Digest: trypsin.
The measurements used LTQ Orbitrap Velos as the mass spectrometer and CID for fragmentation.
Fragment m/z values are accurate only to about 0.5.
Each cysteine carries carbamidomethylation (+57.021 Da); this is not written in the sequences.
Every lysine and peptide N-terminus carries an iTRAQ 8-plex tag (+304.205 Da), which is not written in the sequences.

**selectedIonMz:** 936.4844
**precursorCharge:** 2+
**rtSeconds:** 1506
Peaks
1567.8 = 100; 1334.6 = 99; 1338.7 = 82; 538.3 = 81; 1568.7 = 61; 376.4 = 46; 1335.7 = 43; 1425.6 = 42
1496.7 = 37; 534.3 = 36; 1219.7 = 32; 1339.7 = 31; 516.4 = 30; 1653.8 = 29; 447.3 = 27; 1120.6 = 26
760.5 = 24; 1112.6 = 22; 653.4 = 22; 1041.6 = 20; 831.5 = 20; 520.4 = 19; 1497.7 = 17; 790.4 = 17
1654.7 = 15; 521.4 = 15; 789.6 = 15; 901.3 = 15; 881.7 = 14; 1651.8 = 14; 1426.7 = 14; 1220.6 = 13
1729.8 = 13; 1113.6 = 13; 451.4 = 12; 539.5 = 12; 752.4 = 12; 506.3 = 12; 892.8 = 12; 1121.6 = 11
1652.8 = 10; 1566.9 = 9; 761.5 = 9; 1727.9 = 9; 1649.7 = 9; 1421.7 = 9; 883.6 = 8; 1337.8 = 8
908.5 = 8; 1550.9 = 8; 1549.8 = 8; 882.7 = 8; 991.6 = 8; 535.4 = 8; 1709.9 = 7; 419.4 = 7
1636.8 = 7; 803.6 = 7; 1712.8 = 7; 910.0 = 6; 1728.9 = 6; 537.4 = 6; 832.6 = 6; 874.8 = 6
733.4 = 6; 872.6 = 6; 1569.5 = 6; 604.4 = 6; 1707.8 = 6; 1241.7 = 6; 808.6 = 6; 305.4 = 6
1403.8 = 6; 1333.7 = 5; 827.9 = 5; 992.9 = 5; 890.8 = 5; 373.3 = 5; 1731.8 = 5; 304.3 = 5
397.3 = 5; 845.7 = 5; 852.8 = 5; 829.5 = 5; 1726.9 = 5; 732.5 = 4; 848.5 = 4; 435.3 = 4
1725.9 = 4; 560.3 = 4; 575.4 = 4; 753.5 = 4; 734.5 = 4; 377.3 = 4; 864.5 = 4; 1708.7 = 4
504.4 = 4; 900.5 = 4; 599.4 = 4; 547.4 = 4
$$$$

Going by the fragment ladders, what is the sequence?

The precursor ion at m/z 936.4844 carries charge 2+, so its neutral mass is 1870.954 Da.

y ions in order from the C-terminus, measured from water plus a proton (19.018):
y1 451.4: +432.4 = K(+304.21)
y2 538.3: +86.9 = S
y3 653.4: +115.1 = D
y4 752.4: +99.0 = V
y5 881.7: +129.3 = E
y6 1041.6: +159.9 = C(+57.02)
y7 1112.6: +71.0 = A
y8 1241.7: +129.1 = E
y9 1338.7: +97.0 = P
y10 1425.6: +86.9 = S
y11 1496.7: +71.1 = A
The last y ion falls 375.3 short of MH+, which corresponds to A with the terminal +304.21

We read the b series from the N-terminus, starting from a proton (1.007):
b1 376.4: +375.4 = A with the terminal +304.21
b2 447.3: +70.9 = A
b3 534.3: +87.0 = S
b5 760.5: +226.2 = a gap (could be E + P, or L/I + L/I, in either order)
b6 831.5: +71.0 = A
b7 991.6: +160.1 = C(+57.02)
b8 1120.6: +129.0 = E
b9 1219.7: +99.1 = V
b10 1334.6: +114.9 = D
b11 1421.7: +87.1 = S
MH+ - H2O - last b ion: 432.3 = K(+304.21)

The matched peptide reads AASPEACEVDSK and has a calculated mass of 1870.956 Da.

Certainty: 99%
Peak labels: 451.4 y1; 538.3 y2; 653.4 y3; 752.4 y4; 881.7 y5; 1041.6 y6; 1112.6 y7; 1241.7 y8; 1338.7 y9; 1425.6 y10; 1496.7 y11; 376.4 b1; 447.3 b2; 534.3 b3; 760.5 b5; 831.5 b6; 991.6 b7; 1120.6 b8; 1219.7 b9; 1334.6 b10; 1421.7 b11; 520.4 y2-18; 864.5 y5-17; 516.4 b3-18; 419.4 a2; 506.3 a3; 732.5 a5; 803.6 a6; 377.3 b1 13C; 535.4 b3 13C; 539.5 y2 13C; 753.5 y4 13C; 761.5 b5 13C; 832.6 b6 13C; 882.7 y5 13C; 1113.6 y7 13C; 1121.6 b8 13C; 1220.6 b9 13C; 1335.7 b10 13C; 1339.7 y9 13C; 1426.7 y10 13C; 1497.7 y11 13C